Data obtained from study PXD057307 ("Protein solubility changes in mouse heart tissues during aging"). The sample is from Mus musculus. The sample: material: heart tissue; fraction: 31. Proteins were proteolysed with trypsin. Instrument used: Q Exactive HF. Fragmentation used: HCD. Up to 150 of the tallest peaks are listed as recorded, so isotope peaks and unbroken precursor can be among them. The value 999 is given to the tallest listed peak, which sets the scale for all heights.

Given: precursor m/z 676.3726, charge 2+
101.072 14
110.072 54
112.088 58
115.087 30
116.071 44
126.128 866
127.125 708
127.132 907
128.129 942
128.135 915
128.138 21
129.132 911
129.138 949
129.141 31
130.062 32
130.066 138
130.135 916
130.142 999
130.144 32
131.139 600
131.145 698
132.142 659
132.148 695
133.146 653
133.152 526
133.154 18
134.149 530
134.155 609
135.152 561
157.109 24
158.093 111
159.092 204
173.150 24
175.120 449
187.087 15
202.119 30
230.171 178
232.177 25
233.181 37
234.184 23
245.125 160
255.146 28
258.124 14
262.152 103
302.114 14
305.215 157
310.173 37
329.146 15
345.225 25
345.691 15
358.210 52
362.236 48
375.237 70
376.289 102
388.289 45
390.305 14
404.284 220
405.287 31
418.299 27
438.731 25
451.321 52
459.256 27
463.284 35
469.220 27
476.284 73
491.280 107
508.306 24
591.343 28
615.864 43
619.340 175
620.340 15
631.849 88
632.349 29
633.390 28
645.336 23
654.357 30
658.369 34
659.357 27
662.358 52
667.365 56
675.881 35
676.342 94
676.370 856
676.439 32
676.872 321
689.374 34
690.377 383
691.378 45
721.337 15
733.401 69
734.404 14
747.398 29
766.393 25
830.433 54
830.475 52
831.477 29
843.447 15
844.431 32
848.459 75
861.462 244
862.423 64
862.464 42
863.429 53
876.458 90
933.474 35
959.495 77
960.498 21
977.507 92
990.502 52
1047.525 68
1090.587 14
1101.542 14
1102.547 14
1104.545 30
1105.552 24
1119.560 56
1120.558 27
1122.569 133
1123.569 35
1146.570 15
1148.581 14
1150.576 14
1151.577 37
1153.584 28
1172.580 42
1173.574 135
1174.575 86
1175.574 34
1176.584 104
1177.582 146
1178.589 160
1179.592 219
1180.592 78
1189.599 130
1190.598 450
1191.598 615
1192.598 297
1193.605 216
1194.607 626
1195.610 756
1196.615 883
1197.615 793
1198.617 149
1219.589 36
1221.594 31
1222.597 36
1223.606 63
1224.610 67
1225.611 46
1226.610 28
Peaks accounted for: 175.120 -> y1 +R, 262.152 -> y2 +S, 375.237 -> y3 +L, 476.284 -> y4 +T, 662.358 -> y5 +W, 733.401 -> y6 +A, 861.462 -> y7 +Q, 990.502 -> y8 +E, 362.236 -> b1 +(tmtpro)-G, 491.280 -> b2 +E, 619.340 -> b3 +Q, 690.377 -> b4 +A, 876.458 -> b5 +W, 977.507 -> b6 +T, 1090.587 -> b7 +L, 157.109 -> y1-H2O, 158.093 -> y1-NH3, 245.125 -> y2-NH3, 358.210 -> y3-NH3, 459.256 -> y4-NH3, 645.336 -> y5-NH3, 843.447 -> y7-H2O, 844.431 -> y7-NH3, 959.495 -> b6-H2O, 463.284 -> a2, 591.343 -> a3, 848.459 -> a5, 667.365 -> parent-H2O++, 676.370 -> parent++, 329.146 -> internal-EQA, 101.072 -> immonium Q, 112.088 -> immonium R-NH3, 159.092 -> immonium W, 305.215 -> whole tag, 126.128 -> reporter, 127.125 -> reporter, 127.132 -> reporter, 128.129 -> reporter, 128.135 -> reporter, 128.138 -> reporter, 129.132 -> reporter, 129.138 -> reporter, 129.141 -> reporter, 130.135 -> reporter, 130.142 -> reporter, 130.144 -> reporter, 131.139 -> reporter, 131.145 -> reporter, 132.142 -> reporter, 132.148 -> reporter, 133.146 -> reporter, 133.152 -> reporter, 133.154 -> reporter, 134.149 -> reporter, 134.155 -> reporter, 135.152 -> reporter, 620.340 -> b3 M+1, 676.872 -> parent++ M+1, 691.378 -> b4 M+1, 734.404 -> y6 M+1, 862.464 -> y7 M+1, 960.498 -> b6-H2O M+1
Matches:
* (tmtpro)-GEQAWTLSR | almost certain
Mods: a TMTpro tag on the N-terminus
Elemental formula: C53[13C]7H95N15[15N]2O18
Precursor mass error: +6.6 ppm
Intensity explained: 67%
Source protein: Protein zyg-11 homolog B (Zyg11b, Q3UFS0)
Location: 613-621
Protein's organism: Mus musculus
Residues the ladder does not order: none